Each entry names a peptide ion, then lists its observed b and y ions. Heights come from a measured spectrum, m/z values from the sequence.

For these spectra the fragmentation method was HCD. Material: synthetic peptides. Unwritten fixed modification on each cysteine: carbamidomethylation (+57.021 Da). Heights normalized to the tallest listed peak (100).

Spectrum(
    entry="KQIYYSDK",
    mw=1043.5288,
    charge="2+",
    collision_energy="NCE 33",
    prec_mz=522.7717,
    mass=[257.161, 370.245, 449.719, 512.235, 533.308, 675.298, 788.383, 898.430, 916.441],
    rel=[43, 61, 13, 61, 35, 83, 100, 22, 57],
    assignment=["b2", "b3", "b7++", "y4", "b4", "y5", "y6", "b7", "y7"]
)

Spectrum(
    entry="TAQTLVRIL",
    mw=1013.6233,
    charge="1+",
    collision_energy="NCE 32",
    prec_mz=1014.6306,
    mass=[301.151, 401.287, 402.198, 515.282, 614.351, 770.452, 883.536, 913.583],
    rel=[22, 18, 39, 41, 22, 100, 44, 15],
    assignment=["b3", "y3", "b4", "b5", "b6", "b7", "b8", "y8"]
)

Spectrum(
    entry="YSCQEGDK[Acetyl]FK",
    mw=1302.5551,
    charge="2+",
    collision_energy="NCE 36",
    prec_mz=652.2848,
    mass=[147.113, 251.103, 294.181, 464.287, 579.314, 636.335, 765.378, 893.436, 1053.467, 1140.499],
    rel=[39, 29, 36, 56, 19, 100, 76, 20, 31, 36],
    assignment=["y1", "b2", "y2", "y3", "y4", "y5", "y6", "y7", "y8", "y9"]
)

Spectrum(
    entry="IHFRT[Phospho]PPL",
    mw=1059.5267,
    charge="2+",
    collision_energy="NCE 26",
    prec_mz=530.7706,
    mass=[229.155, 251.150, 326.207, 368.171, 398.219, 416.697, 465.223, 474.229, 507.221, 554.320, 663.323, 735.334, 810.391, 832.387, 947.450],
    rel=[16, 57, 100, 3, 7, 3, 9, 96, 1, 3, 10, 15, 80, 2, 5],
    assignment=["y2", "b2", "y3", "b5++", "b3", "b6++", "b7++", "y7++", "y4", "b4", "y5", "b5", "y6", "b6", "y7"]
)

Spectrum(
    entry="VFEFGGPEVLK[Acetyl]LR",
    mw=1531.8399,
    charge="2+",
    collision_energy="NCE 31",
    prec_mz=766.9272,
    mass=[175.119, 247.144, 288.203, 376.187, 448.782, 458.309, 477.293, 523.255, 571.393, 579.338, 580.277, 637.298, 670.461, 799.504, 863.393, 896.556, 953.578, 1010.599, 1157.668, 1286.710, 1433.779],
    rel=[9, 61, 10, 32, 15, 15, 4, 2, 31, 5, 1, 1, 18, 5, 1, 52, 46, 100, 61, 33, 2],
    assignment=["y1", "b2", "y2", "b3", "y7++", "y3", "y8++", "b4", "y4", "y10++", "b5", "b6", "y5", "y6", "b8", "y7", "y8", "y9", "y10", "y11", "y12"]
)

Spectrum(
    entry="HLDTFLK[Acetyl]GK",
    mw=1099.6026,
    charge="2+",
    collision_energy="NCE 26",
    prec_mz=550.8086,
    mass=[147.113, 204.134, 251.150, 366.177, 374.240, 614.293, 634.392, 727.377, 735.440, 850.467, 897.483, 954.504, 963.551],
    rel=[26, 21, 56, 4, 6, 6, 7, 6, 9, 100, 14, 8, 48],
    assignment=["y1", "y2", "b2", "b3", "y3", "b5", "y5", "b6", "y6", "y7", "b7", "b8", "y8"]
)

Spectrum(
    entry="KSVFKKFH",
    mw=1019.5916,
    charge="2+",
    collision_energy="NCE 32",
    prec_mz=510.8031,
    mass=[156.077, 303.145, 315.203, 353.705, 431.240, 446.756, 462.271, 559.335, 590.366, 706.404, 805.472, 865.529, 892.504],
    rel=[100, 40, 9, 8, 26, 28, 14, 15, 29, 51, 26, 17, 59],
    assignment=["y1", "y2", "b3", "y5++", "y3", "y7++", "b4", "y4", "b5", "y5", "y6", "b7", "y7"]
)

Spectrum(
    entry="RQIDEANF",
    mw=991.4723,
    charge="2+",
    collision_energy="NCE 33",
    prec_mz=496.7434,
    mass=[166.086, 257.143, 280.129, 285.167, 398.251, 513.278, 642.321, 713.358, 827.401],
    rel=[40, 2, 8, 11, 19, 54, 100, 50, 53],
    assignment=["y1", "b4++", "y2", "b2", "b3", "b4", "b5", "b6", "b7"]
)

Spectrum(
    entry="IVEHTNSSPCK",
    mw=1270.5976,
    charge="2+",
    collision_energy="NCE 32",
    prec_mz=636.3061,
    mass=[147.113, 213.160, 307.143, 404.196, 465.709, 491.228, 530.230, 579.764, 692.303, 793.351, 868.416, 930.410, 1059.452],
    rel=[36, 64, 32, 94, 82, 18, 72, 81, 26, 78, 31, 51, 100],
    assignment=["y1", "b2", "y2", "y3", "y8++", "y4", "y9++", "y10++", "y6", "y7", "b8", "y8", "y9"]
)

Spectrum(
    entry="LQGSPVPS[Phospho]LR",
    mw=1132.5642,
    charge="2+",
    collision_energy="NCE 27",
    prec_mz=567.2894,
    mass=[175.119, 242.150, 288.203, 299.171, 374.691, 386.203, 510.747, 552.254, 582.325, 748.375, 835.407, 892.429],
    rel=[11, 100, 14, 19, 6, 30, 13, 34, 15, 67, 10, 91],
    assignment=["y1", "b2", "y2", "b3", "y6++", "b4", "y9++", "y4", "b6", "y6", "y7", "y8"]
)